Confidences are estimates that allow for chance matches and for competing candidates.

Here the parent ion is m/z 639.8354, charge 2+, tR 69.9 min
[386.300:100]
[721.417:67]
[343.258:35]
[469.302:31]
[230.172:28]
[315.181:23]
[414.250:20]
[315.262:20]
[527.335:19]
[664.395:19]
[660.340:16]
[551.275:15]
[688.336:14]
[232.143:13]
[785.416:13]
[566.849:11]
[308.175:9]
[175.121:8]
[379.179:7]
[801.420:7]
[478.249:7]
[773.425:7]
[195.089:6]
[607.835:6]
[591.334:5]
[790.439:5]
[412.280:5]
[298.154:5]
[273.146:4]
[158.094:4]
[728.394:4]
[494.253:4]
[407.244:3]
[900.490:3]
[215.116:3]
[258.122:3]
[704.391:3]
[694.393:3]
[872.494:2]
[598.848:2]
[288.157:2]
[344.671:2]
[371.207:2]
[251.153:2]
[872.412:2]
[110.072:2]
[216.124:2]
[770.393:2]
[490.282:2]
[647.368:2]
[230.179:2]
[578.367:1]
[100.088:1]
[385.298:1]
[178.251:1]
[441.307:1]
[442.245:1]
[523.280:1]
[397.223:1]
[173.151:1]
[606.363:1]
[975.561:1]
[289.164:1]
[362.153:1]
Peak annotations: 175.121 (y1 +R), 232.143 (y2 +G), 379.179 (y3 +M[+15.9949]), 478.249 (y4 +V), 591.334 (y5 +L), 728.394 (y6 +H), 785.416 (y7 +G), 343.258 (b1 +[+229.1629]-I), 494.253 (b2 +C[+47.9847]), 551.275 (b3 +G), 688.336 (b4 +H), 344.671 (b4++), 801.420 (b5 +L), 900.490 (b6 +V), 158.094 (y1-NH3), 215.116 (y2-NH3), 315.181 (y3-CH4SO), 362.153 (y3-NH3), 414.250 (y4-CH4SO), 527.335 (y5-CH4SO), 664.395 (y6-CH4SO), 721.417 (y7-CH4SO), 872.412 (y8-CH4SO), 315.262 (a1), 523.280 (a3), 660.340 (a4), 773.425 (a5), 872.494 (a6), 607.835 (parent-CH4SO++), 308.175 (int GHL), 407.244 (int GHLV), 110.072 (immonium H), 230.172 (intact tag)
Possible sequences:
1. [+229.1629]-IC[+47.9847]GHLVM[+15.9949]GR (high, 90%)
Elemental formula: C49[13C]4H92N15[15N]O16S2 | Precursor error: +10.9 ppm | Protein match: Rubrerythrin (Dhaf_2235, B8FSQ7) | Protein positions: 361-369 | Taxon: Desulfitobacterium hafniense | Measured neutral mass: 1277.656 Da

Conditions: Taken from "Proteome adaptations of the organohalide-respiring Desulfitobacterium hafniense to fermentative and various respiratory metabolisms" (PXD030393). In terms of species, the sample is from Desulfitobacterium hafniense DCB-2. Sample details: strain: DCB-2; material: cells; extract: OFF-Gel peptide fraction; fraction: 09. Enzymatic digestion was performed using trypsin. Setup: Orbitrap Fusion Lumos, HCD.